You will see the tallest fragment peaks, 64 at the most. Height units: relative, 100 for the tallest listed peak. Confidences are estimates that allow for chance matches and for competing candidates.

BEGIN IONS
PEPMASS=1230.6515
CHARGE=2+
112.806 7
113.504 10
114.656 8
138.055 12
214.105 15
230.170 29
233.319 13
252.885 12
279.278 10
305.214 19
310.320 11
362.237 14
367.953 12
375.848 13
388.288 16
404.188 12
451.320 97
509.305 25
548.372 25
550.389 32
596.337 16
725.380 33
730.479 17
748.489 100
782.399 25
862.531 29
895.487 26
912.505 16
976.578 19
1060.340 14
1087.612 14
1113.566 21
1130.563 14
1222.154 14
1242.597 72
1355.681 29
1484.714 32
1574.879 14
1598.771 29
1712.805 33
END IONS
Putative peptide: (tmtpro)-GFSEGLW(diox)EIENNPTVK(tmtpro)
Match probability: 90%
Theoretical neutral mass: 2459.2829 Da; Precursor mass error: +2.2 ppm; Species: Mus musculus; Observed mass: 2459.288 Da
Interpreted peaks:
* 305.214 = intact tag
* 362.237 = b1
* 451.320 = y1
* 509.305 = b2
* 550.389 = y2
* 596.337 = b3
* 725.380 = b4
* 730.479 = y4-H2O
* 748.489 = y4
* 782.399 = b5
* 862.531 = y5
* 895.487 = b6
* 976.578 = y6
* 1087.612 = y7-H2O
* 1113.566 = b7
* 1242.597 = b8
* 1355.681 = b9
* 1484.714 = b10
* 1598.771 = b11
* 1712.805 = b12

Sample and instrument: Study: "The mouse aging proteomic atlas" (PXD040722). Species sampled: Mus musculus. Sample details: strain: C57BL/6J; genotype: wild type; mixed in run: ages 6, 15, 24 and 30 months. Proteins were cut into peptides with trypsin. The experiment used Orbitrap Fusion Lumos as its mass spectrometer.